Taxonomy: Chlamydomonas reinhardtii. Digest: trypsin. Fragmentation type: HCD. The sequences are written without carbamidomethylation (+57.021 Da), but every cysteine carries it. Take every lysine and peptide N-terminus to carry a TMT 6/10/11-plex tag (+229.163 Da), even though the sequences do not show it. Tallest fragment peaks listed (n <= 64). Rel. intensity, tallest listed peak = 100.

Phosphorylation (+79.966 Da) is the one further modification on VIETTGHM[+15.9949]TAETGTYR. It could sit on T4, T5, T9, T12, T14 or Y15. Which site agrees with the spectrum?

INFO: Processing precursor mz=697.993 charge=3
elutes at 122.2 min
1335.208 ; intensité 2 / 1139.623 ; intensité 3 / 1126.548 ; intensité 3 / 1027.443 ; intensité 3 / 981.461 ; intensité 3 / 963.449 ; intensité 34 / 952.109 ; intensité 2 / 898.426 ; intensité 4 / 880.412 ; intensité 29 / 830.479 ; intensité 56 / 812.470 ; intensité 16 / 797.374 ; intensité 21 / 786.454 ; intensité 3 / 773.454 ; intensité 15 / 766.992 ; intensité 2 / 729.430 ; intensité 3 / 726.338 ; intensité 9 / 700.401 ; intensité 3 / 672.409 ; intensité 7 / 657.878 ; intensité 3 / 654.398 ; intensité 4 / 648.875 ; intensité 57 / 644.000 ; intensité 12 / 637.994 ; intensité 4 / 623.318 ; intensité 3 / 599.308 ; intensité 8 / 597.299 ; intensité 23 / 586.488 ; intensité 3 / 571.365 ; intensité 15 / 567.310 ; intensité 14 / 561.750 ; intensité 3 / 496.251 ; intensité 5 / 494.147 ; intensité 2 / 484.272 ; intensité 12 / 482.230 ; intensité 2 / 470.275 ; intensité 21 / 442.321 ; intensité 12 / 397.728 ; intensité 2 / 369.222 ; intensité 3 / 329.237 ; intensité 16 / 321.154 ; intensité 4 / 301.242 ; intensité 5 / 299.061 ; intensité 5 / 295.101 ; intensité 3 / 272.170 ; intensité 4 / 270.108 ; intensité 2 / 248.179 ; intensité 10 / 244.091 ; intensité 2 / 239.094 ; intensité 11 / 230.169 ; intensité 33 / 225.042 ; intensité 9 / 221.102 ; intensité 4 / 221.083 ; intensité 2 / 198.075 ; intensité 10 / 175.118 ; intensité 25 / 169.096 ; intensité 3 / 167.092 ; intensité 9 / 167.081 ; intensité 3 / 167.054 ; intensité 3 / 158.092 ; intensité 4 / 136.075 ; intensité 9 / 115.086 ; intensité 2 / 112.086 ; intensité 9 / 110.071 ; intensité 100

VIETTGHM[+15.9949]T[+79.9663]AETGTYR, modified at T9. The ion evidence from y5 at 597.299, y6 at 726.338 and y7 at 797.374 matches a modified T9 and not a modification on T12. Localization to T9 is in line with b7²⁺ at 484.272, b5 at 773.454 and b6 at 830.479; localization to T5 is not. The site that agrees with b7²⁺ at 484.272, b5 at 773.454 and b6 at 830.479 is T9 and not T4.

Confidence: near certain, 99%
Assignments: y1 = 175.118 | y4 = 496.251 | y5 = 597.299 | y6 = 726.338 | y7 = 797.374 | b1 = 329.237 | b2 = 442.321 | b3 = 571.365 | b4 = 672.409 | b5 = 773.454 | b6 = 830.479 | b7²⁺ = 484.272 | y1-NH3 = 158.092 | y2-NH3 = 321.154 | y8-H3PO4 = 880.412 | y9-H3PO4 = 1027.443 | b4-H2O = 654.398 | b6-H2O = 812.470 | b9-H3PO4²⁺ = 599.308 | a1 = 301.242 | immonium H = 110.071 | immonium R-NH3 = 112.086 | immonium Y = 136.075 | intact tag = 230.169